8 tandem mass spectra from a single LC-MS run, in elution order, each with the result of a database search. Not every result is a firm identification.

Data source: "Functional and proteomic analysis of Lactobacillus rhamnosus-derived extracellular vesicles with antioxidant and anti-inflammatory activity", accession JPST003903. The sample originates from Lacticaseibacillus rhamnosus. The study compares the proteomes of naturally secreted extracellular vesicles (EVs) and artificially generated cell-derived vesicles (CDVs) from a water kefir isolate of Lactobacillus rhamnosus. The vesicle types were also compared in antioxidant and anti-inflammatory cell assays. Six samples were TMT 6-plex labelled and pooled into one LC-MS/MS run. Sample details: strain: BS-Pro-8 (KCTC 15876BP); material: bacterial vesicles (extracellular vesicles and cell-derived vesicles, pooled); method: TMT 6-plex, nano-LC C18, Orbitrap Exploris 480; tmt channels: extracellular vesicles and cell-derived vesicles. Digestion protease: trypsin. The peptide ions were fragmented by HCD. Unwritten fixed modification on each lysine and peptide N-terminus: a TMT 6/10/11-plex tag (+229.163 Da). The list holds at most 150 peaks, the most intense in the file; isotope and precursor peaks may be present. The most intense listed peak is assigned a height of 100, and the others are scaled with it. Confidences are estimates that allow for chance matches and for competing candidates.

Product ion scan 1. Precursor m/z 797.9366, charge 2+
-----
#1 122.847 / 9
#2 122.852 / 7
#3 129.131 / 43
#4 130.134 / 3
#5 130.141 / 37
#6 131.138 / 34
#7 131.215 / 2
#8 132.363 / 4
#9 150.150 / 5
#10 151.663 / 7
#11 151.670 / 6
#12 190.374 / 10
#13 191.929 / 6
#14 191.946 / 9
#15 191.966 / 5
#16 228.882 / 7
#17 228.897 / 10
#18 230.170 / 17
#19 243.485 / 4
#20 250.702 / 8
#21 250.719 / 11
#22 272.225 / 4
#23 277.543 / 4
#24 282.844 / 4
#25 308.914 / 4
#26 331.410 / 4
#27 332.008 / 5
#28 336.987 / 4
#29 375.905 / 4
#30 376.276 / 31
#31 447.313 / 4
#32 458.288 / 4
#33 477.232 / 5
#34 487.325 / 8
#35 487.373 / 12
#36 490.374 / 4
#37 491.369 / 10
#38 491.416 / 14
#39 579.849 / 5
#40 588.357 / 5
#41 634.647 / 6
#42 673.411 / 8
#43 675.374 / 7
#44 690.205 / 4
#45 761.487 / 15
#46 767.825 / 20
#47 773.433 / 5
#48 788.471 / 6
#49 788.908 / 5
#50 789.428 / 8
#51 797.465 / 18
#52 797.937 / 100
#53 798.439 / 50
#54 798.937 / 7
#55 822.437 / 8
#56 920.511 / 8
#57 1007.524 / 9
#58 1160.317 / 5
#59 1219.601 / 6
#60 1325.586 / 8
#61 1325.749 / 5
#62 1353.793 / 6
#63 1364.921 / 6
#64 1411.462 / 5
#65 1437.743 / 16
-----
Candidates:
1) GMGSLFANPDK	50%
2) anything else	50%
Fragment ions: 376.276 = y1, 588.357 = y3, 773.433 = y5, 920.511 = y6, 675.374 = b5, 822.437 = b6, 1007.524 = b8, 1219.601 = b10, 789.428 = precursor-17^2, 797.937 = precursor^2, 230.170 = cleaved tag, 129.131 = reporter ion, 130.134 = reporter ion, 130.141 = reporter ion, 131.138 = reporter ion, 798.439 = precursor^2 13C, 798.937 = precursor^2 13C2

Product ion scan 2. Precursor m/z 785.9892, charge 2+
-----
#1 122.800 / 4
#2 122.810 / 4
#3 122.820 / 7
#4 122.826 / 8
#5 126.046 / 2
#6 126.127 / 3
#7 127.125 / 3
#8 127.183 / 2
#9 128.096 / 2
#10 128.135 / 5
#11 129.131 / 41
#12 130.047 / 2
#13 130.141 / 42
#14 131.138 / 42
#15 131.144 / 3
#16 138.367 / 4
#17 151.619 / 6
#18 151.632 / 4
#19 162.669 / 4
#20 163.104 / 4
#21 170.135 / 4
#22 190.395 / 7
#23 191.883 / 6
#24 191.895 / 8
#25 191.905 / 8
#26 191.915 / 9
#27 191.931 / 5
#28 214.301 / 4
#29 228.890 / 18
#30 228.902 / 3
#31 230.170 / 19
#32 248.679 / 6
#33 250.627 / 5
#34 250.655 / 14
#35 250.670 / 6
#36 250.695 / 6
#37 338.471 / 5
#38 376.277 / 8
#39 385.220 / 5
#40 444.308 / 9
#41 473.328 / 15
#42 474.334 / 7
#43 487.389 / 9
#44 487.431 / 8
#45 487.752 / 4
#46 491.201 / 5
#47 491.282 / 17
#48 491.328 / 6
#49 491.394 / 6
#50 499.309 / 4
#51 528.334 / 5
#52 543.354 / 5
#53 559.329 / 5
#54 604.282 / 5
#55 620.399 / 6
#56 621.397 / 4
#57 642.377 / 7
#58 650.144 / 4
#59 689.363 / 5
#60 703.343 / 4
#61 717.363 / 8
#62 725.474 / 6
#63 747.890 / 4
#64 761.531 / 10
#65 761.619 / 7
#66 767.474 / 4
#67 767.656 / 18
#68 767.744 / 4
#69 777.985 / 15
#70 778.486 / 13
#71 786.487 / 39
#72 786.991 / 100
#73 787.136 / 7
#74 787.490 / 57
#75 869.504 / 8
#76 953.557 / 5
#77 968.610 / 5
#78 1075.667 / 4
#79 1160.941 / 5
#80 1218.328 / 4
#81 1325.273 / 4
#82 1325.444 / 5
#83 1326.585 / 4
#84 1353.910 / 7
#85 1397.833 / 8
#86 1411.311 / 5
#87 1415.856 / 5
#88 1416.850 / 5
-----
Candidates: no reliable match

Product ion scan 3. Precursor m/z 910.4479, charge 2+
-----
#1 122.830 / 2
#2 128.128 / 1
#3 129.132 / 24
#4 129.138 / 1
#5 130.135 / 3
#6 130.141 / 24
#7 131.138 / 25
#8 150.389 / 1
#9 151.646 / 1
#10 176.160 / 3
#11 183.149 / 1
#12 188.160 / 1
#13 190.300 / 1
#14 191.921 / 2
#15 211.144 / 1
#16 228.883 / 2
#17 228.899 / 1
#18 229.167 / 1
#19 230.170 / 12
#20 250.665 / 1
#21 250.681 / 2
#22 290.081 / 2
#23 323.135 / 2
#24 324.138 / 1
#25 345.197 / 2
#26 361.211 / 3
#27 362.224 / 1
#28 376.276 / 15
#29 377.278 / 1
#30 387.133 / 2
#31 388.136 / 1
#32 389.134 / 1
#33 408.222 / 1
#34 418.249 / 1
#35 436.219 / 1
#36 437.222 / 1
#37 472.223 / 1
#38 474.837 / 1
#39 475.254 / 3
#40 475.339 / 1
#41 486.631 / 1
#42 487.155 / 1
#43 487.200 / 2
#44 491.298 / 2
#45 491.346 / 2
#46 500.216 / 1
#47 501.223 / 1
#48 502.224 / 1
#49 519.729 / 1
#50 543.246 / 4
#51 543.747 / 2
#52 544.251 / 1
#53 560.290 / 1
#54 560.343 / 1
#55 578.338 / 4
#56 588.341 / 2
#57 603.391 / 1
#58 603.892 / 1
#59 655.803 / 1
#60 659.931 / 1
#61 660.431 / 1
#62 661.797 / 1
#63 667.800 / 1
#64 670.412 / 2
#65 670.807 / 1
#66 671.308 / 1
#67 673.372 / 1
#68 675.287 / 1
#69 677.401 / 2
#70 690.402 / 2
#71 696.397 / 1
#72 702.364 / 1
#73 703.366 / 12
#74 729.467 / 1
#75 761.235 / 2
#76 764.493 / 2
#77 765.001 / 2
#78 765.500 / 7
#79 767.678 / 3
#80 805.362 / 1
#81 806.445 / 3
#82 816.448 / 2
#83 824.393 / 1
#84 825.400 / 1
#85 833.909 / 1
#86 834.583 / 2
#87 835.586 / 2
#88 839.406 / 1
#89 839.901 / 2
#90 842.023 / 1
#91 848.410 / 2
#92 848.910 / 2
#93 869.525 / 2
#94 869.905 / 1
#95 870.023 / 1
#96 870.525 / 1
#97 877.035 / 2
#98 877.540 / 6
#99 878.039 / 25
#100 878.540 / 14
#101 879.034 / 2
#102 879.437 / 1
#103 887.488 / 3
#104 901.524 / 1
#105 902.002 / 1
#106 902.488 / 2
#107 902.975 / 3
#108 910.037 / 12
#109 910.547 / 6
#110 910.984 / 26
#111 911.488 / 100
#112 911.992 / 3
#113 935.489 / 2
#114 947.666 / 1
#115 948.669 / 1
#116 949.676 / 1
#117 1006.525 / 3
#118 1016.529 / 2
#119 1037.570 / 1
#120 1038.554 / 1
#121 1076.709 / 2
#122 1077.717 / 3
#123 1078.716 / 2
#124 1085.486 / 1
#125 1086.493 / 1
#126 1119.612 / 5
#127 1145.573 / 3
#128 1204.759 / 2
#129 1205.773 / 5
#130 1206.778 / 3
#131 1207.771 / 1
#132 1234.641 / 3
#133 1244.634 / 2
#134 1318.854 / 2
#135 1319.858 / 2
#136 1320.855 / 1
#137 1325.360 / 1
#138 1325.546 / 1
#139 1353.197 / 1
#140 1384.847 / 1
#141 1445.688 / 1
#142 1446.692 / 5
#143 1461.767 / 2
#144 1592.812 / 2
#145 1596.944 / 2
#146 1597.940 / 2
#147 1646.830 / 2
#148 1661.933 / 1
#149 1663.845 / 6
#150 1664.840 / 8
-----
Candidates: no confident match

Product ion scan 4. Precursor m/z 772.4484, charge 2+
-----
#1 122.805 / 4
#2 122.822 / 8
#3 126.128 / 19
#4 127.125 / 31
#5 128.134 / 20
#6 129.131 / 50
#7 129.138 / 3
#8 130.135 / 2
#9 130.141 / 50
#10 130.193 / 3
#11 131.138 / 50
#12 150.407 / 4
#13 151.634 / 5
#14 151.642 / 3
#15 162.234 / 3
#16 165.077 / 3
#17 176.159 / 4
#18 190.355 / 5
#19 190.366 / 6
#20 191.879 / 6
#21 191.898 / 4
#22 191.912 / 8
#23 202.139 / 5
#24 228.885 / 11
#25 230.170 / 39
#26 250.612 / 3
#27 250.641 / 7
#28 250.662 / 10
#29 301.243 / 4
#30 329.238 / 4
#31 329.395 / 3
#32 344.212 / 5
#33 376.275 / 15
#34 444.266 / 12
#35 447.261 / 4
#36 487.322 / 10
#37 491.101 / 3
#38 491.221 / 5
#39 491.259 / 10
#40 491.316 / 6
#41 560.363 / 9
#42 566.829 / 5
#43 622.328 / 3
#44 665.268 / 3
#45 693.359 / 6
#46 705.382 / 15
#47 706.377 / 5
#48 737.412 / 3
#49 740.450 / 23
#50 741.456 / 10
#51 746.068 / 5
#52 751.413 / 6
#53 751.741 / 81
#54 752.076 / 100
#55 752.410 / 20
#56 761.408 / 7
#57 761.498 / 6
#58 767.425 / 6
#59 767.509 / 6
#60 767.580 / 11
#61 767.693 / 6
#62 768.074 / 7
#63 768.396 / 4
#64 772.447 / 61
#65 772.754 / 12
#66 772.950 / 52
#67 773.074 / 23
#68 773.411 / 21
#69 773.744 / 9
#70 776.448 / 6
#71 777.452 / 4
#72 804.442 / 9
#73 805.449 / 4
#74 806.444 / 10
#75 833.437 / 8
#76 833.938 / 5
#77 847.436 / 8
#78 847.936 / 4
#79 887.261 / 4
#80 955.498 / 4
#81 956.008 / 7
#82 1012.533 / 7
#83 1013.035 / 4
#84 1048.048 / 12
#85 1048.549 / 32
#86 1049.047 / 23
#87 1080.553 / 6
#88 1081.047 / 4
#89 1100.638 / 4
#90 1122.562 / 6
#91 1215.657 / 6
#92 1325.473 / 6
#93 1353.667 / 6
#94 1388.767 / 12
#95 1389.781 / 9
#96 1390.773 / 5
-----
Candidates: no peptide assigned

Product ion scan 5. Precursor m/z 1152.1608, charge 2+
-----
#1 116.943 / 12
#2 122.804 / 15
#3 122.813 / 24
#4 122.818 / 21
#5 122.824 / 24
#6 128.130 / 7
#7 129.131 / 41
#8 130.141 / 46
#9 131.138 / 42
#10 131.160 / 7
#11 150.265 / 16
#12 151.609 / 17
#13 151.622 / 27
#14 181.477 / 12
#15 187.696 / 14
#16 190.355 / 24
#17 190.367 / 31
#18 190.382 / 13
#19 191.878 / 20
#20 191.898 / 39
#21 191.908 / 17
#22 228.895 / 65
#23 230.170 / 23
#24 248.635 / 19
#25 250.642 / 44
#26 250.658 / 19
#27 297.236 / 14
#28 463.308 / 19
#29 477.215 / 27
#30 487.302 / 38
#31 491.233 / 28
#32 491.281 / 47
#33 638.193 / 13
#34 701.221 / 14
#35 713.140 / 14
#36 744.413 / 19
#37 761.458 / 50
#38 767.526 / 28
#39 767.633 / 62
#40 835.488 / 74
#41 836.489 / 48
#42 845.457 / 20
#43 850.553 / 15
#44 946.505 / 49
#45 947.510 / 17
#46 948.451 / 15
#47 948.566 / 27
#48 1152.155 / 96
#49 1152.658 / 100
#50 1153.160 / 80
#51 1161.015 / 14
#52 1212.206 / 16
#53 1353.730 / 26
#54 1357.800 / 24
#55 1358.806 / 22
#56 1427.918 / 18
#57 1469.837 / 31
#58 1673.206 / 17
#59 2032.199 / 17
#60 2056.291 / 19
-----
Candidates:
1) GETVQTTPQALLPGAFSK	80%
2) anything else	20%
Fragment ions: 463.308 = y2, 835.488 = y6, 948.566 = y7, 1357.800 = y11, 744.413 = b5, 845.457 = b6, 946.505 = b7, 1152.155 = precursor^2, 230.170 = cleaved tag, 128.130 = reporter ion, 129.131 = reporter ion, 130.141 = reporter ion, 131.138 = reporter ion, 836.489 = y6 13C, 947.510 = b7 13C, 1152.658 = precursor^2 13C, 1153.160 = precursor^2 13C2, 1358.806 = y11 13C

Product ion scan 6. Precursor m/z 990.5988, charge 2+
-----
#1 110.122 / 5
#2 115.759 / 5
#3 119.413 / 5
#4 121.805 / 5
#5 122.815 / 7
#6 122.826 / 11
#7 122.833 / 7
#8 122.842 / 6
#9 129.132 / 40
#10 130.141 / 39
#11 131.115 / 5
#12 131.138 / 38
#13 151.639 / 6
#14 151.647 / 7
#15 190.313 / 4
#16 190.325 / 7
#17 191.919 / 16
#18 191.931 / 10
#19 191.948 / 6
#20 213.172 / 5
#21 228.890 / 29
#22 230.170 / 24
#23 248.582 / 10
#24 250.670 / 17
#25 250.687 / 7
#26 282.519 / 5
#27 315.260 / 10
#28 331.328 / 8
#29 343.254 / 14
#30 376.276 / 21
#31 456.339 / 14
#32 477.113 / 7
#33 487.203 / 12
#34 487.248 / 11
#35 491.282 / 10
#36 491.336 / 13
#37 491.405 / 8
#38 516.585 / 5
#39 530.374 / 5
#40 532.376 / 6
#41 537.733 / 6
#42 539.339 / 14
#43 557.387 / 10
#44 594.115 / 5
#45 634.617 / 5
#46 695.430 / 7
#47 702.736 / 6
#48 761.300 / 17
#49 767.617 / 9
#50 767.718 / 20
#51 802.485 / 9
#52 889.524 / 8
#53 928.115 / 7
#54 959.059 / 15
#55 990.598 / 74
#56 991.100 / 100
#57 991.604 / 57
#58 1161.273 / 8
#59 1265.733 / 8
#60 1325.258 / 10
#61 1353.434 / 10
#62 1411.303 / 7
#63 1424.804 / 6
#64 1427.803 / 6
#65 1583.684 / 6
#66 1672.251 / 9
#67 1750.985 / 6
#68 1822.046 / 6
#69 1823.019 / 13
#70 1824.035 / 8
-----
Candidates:
1) LITSASSPVLSGVYK	95%
Elemental formula: C85[13C]8H156N18[15N]2O26 | Order not fixed by the main ion series: S4-A5, P8-S11, G12-V13
Fragment ions: 376.276 = y1, 539.339 = y2, 695.430 = y4, 1265.733 = y10, 343.254 = b1, 456.339 = b2, 557.387 = b3, 802.485 = b6, 889.524 = b7, 315.260 = a1, 990.598 = precursor^2, 230.170 = cleaved tag, 129.132 = reporter ion, 130.141 = reporter ion, 131.138 = reporter ion, 991.100 = precursor^2 13C, 991.604 = precursor^2 13C2

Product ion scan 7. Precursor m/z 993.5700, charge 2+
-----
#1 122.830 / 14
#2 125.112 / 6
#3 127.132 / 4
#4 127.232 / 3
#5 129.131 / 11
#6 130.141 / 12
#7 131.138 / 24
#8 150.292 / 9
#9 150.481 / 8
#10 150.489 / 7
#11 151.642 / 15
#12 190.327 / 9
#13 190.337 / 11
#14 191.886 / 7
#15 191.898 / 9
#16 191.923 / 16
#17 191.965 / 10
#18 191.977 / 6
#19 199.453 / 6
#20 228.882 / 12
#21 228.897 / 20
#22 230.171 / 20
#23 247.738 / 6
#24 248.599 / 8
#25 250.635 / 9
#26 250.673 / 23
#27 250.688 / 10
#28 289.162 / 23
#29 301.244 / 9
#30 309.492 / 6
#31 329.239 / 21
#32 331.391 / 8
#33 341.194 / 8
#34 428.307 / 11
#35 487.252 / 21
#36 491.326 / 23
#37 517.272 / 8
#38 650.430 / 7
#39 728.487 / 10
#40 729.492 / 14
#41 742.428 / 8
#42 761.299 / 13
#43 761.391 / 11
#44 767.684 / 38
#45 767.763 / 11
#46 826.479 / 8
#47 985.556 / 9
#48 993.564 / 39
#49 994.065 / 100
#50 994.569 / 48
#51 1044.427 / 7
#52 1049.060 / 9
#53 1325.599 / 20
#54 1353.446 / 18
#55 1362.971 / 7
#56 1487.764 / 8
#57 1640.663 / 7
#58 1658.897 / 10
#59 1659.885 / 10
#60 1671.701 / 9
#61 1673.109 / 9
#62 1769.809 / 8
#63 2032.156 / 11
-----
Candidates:
1) VVAGGELFSAPIVIDNR	90%
Elemental formula: C87[13C]4H149N22[15N]O26 | Order not fixed by the main ion series: A3-E6, L7-A10, P11-V13, I14-D15, N16-R17
Fragment ions: 289.162 = y2, 517.272 = y4, 826.479 = y7, 329.239 = b1, 428.307 = b2, 742.428 = b6, 301.244 = a1, 993.564 = precursor^2, 230.171 = cleaved tag, 127.132 = reporter ion, 129.131 = reporter ion, 130.141 = reporter ion, 131.138 = reporter ion

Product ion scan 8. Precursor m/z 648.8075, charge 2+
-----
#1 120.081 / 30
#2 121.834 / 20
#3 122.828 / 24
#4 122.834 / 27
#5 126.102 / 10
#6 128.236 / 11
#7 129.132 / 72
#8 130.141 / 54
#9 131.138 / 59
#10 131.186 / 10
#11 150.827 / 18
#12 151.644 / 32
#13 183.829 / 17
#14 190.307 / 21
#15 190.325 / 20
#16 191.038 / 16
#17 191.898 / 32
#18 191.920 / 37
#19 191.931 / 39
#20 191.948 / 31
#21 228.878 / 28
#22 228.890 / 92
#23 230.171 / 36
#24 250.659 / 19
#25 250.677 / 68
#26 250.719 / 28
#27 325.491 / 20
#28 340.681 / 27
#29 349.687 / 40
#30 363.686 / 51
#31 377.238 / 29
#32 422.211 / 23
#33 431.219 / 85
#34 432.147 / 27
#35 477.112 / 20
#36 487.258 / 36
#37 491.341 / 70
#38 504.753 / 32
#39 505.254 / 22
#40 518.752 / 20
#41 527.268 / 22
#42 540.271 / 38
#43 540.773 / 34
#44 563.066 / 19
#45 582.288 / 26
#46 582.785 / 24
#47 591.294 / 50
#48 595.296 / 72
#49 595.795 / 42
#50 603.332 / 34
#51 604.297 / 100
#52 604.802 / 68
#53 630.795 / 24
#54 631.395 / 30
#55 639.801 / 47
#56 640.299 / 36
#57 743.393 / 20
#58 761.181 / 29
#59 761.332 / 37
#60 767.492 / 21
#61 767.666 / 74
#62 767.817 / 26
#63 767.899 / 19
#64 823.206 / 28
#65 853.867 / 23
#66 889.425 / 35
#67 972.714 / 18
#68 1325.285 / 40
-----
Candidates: unknown